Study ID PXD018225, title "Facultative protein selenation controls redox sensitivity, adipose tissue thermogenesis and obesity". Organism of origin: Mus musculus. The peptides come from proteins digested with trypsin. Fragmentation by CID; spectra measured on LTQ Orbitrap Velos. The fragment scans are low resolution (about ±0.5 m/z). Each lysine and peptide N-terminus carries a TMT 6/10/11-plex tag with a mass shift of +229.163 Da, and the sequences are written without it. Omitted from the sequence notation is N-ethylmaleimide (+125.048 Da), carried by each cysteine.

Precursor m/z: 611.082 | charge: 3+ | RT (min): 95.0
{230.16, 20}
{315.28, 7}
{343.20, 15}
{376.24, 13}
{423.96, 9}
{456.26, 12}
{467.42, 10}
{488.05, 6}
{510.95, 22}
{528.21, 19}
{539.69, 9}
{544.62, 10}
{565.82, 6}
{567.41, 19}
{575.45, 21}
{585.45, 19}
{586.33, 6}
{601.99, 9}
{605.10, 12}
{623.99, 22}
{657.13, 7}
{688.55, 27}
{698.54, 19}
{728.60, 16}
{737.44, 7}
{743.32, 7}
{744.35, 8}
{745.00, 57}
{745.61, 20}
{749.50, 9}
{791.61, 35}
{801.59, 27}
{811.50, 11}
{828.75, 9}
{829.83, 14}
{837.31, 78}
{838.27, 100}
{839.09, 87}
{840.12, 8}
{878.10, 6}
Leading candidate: ILEIISSLKK
Chance of being right: 0.99
Intensity explained: 36%
Bonds covered: 8 of 9
Protein's organism: Mus musculus
Residues whose order the peaks leave open: L8-K9
Ions assigned:
- 376.24: y(1)
- 423.96: y(3) 2+
- 467.42: y(4) 2+
- 510.95: y(5) 2+
- 623.99: y(7) 2+
- 688.55: y(8) 2+
- 745.00: y(9) 2+
- 343.20: b(1)
- 456.26: b(2)
- 585.45: b(3)
- 698.54: b(4)
- 811.50: b(5)
- 728.60: b(9) 2+
- 315.28: a(1)
- 567.41: y(6) 2+ or b(3)-H2O
- 605.10: precursor-H2O 3+
- 586.33: b(3) isotope